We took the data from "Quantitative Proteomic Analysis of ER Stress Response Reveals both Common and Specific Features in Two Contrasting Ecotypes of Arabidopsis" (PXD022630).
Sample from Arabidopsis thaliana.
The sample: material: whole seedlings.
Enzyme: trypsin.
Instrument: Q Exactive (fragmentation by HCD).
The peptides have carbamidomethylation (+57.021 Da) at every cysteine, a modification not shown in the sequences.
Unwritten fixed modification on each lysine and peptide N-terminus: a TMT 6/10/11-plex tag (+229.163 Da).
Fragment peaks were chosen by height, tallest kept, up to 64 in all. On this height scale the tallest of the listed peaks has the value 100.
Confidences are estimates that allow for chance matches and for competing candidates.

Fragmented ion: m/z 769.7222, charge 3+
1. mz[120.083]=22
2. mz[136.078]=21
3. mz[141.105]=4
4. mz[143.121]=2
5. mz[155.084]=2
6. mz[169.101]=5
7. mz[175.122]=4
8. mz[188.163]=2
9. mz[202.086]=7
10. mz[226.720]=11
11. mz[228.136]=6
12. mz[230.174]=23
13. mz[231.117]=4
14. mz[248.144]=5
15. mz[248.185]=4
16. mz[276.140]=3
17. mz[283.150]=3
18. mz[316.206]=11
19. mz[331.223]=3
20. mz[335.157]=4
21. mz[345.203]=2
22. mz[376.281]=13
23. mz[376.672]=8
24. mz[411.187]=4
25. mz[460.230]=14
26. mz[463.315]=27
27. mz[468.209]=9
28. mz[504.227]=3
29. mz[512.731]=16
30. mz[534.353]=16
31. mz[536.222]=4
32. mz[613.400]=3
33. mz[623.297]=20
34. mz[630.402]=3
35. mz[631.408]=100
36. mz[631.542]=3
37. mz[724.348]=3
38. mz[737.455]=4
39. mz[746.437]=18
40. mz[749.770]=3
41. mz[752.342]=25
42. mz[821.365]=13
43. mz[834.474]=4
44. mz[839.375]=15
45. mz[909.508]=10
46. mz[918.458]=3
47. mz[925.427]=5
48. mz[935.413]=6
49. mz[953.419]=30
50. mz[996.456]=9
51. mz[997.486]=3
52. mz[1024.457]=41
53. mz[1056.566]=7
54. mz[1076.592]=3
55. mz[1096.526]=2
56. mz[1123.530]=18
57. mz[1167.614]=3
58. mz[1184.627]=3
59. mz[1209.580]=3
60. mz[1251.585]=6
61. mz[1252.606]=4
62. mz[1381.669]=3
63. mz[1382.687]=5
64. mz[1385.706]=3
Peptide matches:
1) DDYESNAVQFYDPASK | high
PTMs: only the fixed ones
Elemental formula: C97[13C]8H153N21[15N]2O35
Theoretical neutral mass: 2306.1109 Da
Precursor error: +14.7 ppm
Intensity explained: 80%
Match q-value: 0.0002
Order not shown by the fragments: none
Marked peaks: 120.083 -> imm. F; 136.078 -> imm. Y; 141.105 -> PA-CO internal; 169.101 -> PA internal; 202.086 -> SN internal; 228.136 -> VQ internal; 230.174 -> intact tag; 248.144 -> QF-CO internal; 276.140 -> QF internal; 316.206 -> y4++; 345.203 -> b1; 376.281 -> y1; 460.230 -> b2; 463.315 -> y2; 534.353 -> y3; 613.400 -> y4-H2O; 623.297 -> b3; 631.408 -> y4; 724.348 -> a4; 746.437 -> y5; 752.342 -> b4; 821.365 -> b5-H2O; 839.375 -> b5; 909.508 -> y6; 925.427 -> a6; 935.413 -> b6-H2O; 953.419 -> b6; 996.456 -> a7; 1024.457 -> b7; 1056.566 -> y7; 1123.530 -> b8; 1167.614 -> y8-NH3; 1184.627 -> y8; 1251.585 -> b9; 1252.606 -> b9 iso1